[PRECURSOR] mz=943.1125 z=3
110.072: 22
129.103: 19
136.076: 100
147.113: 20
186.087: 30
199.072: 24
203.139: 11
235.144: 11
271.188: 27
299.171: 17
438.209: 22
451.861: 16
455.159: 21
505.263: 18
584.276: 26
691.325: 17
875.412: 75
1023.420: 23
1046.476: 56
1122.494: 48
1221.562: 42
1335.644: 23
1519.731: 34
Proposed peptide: no peptide assigned

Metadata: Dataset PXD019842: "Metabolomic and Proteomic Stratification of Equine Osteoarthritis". Material from Equus caballus was analysed. Experimental condition: material: synovial fluid; extract: ProteoMiner depleted. Proteins were proteolysed with trypsin. These spectra were measured on Q Exactive.